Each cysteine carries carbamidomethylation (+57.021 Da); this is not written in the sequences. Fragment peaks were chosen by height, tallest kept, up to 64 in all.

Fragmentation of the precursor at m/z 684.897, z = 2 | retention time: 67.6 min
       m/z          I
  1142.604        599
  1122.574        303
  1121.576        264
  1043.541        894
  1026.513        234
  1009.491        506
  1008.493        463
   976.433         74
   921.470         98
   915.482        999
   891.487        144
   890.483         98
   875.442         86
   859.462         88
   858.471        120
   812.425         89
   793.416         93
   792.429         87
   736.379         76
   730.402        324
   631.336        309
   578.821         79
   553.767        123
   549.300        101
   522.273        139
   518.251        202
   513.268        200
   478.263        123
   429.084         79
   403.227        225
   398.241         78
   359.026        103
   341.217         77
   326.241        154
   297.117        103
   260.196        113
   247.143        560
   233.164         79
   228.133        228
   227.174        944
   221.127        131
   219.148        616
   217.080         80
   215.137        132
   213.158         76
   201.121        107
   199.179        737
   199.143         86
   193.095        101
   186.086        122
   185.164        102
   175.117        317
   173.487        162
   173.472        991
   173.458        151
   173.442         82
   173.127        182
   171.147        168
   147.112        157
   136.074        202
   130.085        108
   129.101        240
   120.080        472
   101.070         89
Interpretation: ILVQGQVIDLDR
ID confidence: 99%
Close rivals: none
Modified residues: none
Formula: C60H105N17O19
What each peak is:
| m/z | ion |
|---|---|
| 915.482 | y8 |
| 227.174 | b2 |
| 1043.541 | y9 |
| 199.179 | a2 |
| 1142.604 | y10 |
| 730.402 | y6 |
| 175.117 | y1 |
| 631.336 | y5 |
| 1026.513 | y9-NH3 |
| 228.133 | internal VQ |
| 403.227 | y3 |
| 518.251 | y4 |
| 513.268 | y9-H2O 2+ |
| 326.241 | b3 |
| 522.273 | y9 2+ |
| 186.086 | internal QG |
| 185.164 | internal LV-CO |
| 101.070 | imm. Q |
| 341.217 | internal LVQ |
| 213.158 | internal LV |

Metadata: Origin (species): Labeo rohita. Sample conditions: material: intestine tissue; treatment: vehicle (PBS injection); time: 48 hours post infection. For digestion, trypsin was used. Instrument: Orbitrap Fusion, HCD.